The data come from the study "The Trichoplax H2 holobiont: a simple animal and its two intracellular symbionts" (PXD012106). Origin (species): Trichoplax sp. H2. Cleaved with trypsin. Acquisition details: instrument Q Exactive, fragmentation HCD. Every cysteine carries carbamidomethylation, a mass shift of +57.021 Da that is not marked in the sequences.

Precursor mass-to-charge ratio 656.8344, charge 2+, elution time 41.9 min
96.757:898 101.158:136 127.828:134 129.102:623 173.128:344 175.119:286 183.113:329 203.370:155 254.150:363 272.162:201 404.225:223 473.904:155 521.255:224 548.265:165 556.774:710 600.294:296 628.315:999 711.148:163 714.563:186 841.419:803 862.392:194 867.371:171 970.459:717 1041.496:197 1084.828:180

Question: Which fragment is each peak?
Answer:
ion	m/z
y1 +R	175.12
y3 +QT	404.23
y5 +SH	628.32
y7 +NV	841.42
y8 +E	970.46
y9 +A	1041.50
y9++	521.26
y10++ +A	556.77
y11++ +S	600.29
b3 +ISA	272.16
y10-NH3++	548.27
b2-H2O	183.11
b3-H2O	254.15
a2	173.13

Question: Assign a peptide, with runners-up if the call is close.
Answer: {"ISAAENVSHQTR": "99%"}

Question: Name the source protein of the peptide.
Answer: Dystrophin (TRIADDRAFT_30356, B3S724, Trichoplax adhaerens), residues 640 to 651.